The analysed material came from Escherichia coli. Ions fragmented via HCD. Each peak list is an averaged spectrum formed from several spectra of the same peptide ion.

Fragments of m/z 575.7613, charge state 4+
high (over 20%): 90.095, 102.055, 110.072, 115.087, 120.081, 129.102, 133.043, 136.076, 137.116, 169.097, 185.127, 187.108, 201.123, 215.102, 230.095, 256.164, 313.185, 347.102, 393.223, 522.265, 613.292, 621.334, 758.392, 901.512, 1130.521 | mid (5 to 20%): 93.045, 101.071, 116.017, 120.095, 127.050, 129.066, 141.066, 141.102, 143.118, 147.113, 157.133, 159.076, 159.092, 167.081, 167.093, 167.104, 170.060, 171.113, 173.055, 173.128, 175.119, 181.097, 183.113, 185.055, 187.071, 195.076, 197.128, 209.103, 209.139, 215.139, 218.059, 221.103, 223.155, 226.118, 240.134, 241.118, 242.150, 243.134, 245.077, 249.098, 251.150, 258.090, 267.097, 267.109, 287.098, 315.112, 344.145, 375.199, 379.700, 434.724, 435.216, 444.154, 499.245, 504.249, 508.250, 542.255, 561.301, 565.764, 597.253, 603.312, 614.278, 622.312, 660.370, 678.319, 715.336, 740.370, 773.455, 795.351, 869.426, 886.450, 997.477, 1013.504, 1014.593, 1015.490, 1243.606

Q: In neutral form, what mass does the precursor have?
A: 2299.016 Da, where the mass equals 4 times (m/z − 1.00728).

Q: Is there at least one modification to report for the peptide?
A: Reportable modification: yes; carbamidomethylation on C8 and a heavy SILAC label on R20.

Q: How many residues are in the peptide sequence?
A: The peptide has 20 residues.

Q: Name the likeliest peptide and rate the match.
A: VDLDGNPC(+57.02)GELDEQHVEHAR(+10.01)
Estimated probability: 0.99

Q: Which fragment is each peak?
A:
mz,ion
185.13,y1
256.16,y2
393.22,y3
522.27,y4
621.33,y5
758.39,y6
379.70,y6++
886.45,y7
1015.49,y8
508.25,y8++
1130.52,y9
565.76,y9++
1243.61,y10
715.34,y12++
795.35,y13++
215.10,b2
614.28,b6
504.25,y4-H2O
869.43,y7-NH3
434.72,y7-H2O++
435.22,y7-NH3++
997.48,y8-H2O
499.25,y8-H2O++
678.32,y11-NH3++
597.25,b6-NH3
187.11,a2
287.10,int. DGN
315.11,int. PC(+57.02)G
344.15,int. DLD
347.10,int. C(+57.02)GE
444.15,int. PC(+57.02)GE
101.07,immonium Q
102.06,immonium E
110.07,immonium H
133.04,immonium C(cam)